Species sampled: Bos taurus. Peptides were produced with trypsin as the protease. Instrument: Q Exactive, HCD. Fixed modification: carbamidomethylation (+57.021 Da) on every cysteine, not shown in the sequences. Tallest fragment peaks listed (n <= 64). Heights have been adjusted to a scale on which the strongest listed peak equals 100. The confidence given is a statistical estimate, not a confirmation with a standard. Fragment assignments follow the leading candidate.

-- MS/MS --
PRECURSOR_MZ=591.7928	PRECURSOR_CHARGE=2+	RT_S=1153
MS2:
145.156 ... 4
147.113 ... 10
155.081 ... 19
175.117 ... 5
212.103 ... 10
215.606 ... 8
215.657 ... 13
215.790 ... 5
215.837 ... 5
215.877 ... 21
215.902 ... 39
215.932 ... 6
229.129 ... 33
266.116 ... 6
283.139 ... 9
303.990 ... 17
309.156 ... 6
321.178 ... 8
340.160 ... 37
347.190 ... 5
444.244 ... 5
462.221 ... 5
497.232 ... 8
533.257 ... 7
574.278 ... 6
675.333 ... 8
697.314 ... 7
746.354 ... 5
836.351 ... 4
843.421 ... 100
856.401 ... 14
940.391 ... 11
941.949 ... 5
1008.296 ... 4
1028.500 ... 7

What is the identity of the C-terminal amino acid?
Lysine [K].

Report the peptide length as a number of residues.
A total of 13 residues.

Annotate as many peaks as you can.
y_1 = 147.113; y_3 = 347.190; y_4 = 462.221; y_5 = 533.257; y_7 = 675.333; y_9 = 843.421; y_11 = 1028.500; b_2 = 155.081; b_3 = 212.103; b_4 = 340.160; int. PGQ = 283.139; int. PAAAAD = 497.232

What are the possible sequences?
GPGQPAAAADAEK
Probability: 99%

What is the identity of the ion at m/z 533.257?
m/z 533.257 corresponds to y_5, i.e. the last 5 residues (ADAEK), charge 1+.

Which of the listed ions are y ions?
y1, y3, y4, y5, y7, y9 and y11.

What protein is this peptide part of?
BCR activator of RhoGEF and GTPase (BCR, A0A3Q1M4M7), residues 165 to 177.

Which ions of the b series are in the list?
b2, b3 and b4.